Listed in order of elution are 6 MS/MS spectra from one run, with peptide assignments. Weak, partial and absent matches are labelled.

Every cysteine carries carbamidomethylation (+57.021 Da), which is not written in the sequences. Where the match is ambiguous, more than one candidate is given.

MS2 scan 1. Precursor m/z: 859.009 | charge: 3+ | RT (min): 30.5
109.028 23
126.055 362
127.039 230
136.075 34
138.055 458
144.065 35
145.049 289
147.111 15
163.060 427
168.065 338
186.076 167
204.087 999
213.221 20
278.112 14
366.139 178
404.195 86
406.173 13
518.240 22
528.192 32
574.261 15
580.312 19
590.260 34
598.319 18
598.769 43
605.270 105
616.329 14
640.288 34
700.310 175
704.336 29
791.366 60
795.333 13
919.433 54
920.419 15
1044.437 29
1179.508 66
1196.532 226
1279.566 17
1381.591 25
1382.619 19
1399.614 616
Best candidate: YN[Glycan:HexNAc2Hex6]QSVSNPCK (90%)
Modified residues: an N-glycan of composition HexNAc2Hex6 on N2 | Molecular formula: C101H163N17O58S | Protein: Low-density lipoprotein receptor-related protein 2 (Lrp2, A2ARV4) | Protein's organism: Mus musculus
Annotation:
  136.075 imm(Y)
  138.055 HexNAc fragment
  144.065 HexNAc fragment
  147.111 y_1
  168.065 HexNAc-2H2O
  186.076 HexNAc-H2O
  204.087 HexNAc
  278.112 b_2
  366.139 HexHexNAc
  404.195 y_3
  406.173 b_3
  518.240 y_4
  528.192 Hex2HexNAc
  574.261 b_5-H2O
  598.769 Y0++
  605.270 y_5
  700.310 Y1++
  704.336 y_6
  791.366 y_7
  919.433 y_8
  1196.532 Y0
  1399.614 Y1

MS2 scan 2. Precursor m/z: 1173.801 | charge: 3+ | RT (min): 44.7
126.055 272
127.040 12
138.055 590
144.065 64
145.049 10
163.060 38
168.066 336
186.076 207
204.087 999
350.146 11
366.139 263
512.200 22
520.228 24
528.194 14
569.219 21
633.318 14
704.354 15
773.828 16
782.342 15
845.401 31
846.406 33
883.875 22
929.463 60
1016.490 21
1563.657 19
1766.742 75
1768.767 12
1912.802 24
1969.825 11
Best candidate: DGNCTSPQALCNAR plus an N-glycan near 1956 Da; its composition is open (90%)
Annotation:
  138.055 HexNAc fragment
  144.065 HexNAc fragment
  168.066 HexNAc-2H2O
  186.076 HexNAc-H2O
  204.087 HexNAc
  366.139 HexHexNAc
  512.200 HexHexNAcFuc
  520.228 y_4
  528.194 Hex2HexNAc
  633.318 y_5
  704.354 y_6
  782.342 Y0++
  883.875 Y1++
  929.463 y_8
  1016.490 y_9
  1563.657 Y0
  1766.742 Y1
  1912.802 Y1+Fuc
  1969.825 Y2

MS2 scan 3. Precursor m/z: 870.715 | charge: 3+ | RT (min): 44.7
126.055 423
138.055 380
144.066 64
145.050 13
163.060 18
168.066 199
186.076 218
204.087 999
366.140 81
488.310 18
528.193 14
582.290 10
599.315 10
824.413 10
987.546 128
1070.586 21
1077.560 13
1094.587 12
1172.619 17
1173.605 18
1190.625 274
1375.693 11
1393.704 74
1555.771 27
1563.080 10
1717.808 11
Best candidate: N[Glycan:HexNAc4Hex5]NSALVLEK (90%)
Modified residues: an N-glycan of composition HexNAc4Hex5 on N1 | Molecular formula: C104H176N16O60 | Protein: Transmembrane and immunoglobulin domain-containing protein 1 (Tmigd1, Q9D7L8) | Protein's organism: Mus musculus
Annotation:
  138.055 HexNAc fragment
  144.066 HexNAc fragment
  168.066 HexNAc-2H2O
  186.076 HexNAc-H2O
  204.087 HexNAc
  366.140 HexHexNAc
  488.310 y_4
  528.193 Hex2HexNAc
  582.290 b_6-NH3
  599.315 b_6
  824.413 b_8-NH3
  987.546 Y0
  1190.625 Y1
  1393.704 Y2
  1555.771 Y3
  1717.808 Y4

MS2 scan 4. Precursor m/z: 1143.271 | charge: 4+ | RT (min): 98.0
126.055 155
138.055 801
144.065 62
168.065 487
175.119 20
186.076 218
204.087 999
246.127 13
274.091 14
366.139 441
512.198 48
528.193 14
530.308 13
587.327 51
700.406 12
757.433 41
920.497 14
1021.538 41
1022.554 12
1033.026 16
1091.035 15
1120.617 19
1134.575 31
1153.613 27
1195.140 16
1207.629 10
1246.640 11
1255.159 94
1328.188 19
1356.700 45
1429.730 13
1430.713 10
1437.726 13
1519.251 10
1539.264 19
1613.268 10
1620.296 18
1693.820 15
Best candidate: IKPNGSNFTNIVTYGIGANGIR plus an N-glycan near 2264 Da; its composition is open (90%)
Annotation:
  138.055 HexNAc fragment
  144.065 HexNAc fragment
  168.065 HexNAc-2H2O
  175.119 y_1
  186.076 HexNAc-H2O
  204.087 HexNAc
  366.139 HexHexNAc
  512.198 HexHexNAcFuc
  528.193 Hex2HexNAc
  530.308 y_5
  587.327 y_6
  700.406 y_7
  757.433 y_8
  920.497 y_9
  1021.538 y_10
  1033.026 y_20++
  1120.617 y_11
  1153.613 Y0++
  1255.159 Y1++
  1328.188 Y1+Fuc++
  1356.700 Y2++
  1429.730 Y2+Fuc++
  1437.726 Y3++

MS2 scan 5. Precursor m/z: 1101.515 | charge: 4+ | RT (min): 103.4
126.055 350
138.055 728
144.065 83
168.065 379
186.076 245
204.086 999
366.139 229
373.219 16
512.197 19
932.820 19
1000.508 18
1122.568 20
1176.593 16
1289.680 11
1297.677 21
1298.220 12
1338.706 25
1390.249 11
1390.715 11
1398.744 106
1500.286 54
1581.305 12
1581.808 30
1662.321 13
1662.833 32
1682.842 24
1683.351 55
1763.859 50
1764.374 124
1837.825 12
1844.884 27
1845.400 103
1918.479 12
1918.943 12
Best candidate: unidentified

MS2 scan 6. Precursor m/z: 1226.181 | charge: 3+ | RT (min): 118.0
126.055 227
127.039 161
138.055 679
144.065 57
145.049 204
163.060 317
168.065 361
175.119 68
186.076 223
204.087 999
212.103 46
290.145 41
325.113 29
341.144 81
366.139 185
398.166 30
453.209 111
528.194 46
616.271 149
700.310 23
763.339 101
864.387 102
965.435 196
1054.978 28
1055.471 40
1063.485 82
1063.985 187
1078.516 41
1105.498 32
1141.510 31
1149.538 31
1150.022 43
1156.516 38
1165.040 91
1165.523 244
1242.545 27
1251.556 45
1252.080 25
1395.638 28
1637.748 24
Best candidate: not identified

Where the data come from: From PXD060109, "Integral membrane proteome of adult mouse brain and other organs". The sample analysed here came from Mus musculus. The sample: genotype: wild type; material: kidney; extract: integral membrane fraction (carbonate-extracted); time: adult. enzyme=trypsin.